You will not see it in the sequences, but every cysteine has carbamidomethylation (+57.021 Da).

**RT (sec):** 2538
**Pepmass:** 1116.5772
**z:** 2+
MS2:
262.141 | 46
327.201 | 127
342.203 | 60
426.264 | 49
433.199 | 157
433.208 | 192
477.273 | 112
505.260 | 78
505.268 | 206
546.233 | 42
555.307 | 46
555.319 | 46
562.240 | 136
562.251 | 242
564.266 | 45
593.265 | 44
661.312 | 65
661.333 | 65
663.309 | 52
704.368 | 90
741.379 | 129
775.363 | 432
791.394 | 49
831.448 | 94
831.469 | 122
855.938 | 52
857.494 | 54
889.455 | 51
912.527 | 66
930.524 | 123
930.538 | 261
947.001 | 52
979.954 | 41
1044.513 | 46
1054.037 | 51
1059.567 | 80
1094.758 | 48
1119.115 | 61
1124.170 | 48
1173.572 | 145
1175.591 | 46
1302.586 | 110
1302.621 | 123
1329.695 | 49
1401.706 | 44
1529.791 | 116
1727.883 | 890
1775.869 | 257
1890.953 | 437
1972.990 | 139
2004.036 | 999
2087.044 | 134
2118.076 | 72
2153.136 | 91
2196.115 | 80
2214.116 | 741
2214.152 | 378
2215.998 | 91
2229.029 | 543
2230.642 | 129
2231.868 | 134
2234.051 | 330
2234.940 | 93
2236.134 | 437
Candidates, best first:
#1 LDIYPTKVEGQ[Deamidated]VINVEGNDK 0.95
Modified residues: deamidation on Q11; Explained intensity: 44%; Order not shown by the fragments: L1-D2, P5-T6, G10-I13, G17-N18, D19-K20
Labelled peaks:
| m/z | ion |
|---|---|
| 262.141 | y2 |
| 433.208 | y4 |
| 562.251 | y5 |
| 661.312 | y6 |
| 775.363 | y7 |
| 1173.572 | y11 |
| 1302.621 | y12 |
| 1401.706 | y13 |
| 1529.791 | y14 |
| 1727.883 | y16 |
| 1890.953 | y17 |
| 2004.036 | y18 |
| 342.203 | b3 |
| 505.268 | b4 |
| 831.469 | b7 |
| 930.524 | b8 |
| 1059.567 | b9 |
| 855.938 | y16-NH3 2+ |
| 912.527 | b8-H2O |
| 477.273 | a4 |
| 555.319 | int PTKVE |

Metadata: organism=Chryseobacterium nematophagum. Experimental condition: material: culture supernatant (secreted proteins); genotype: wild type; time: overnight culture; extract: TCA precipitation. Proteins were digested with trypsin. Which instrument? timsTOF HT.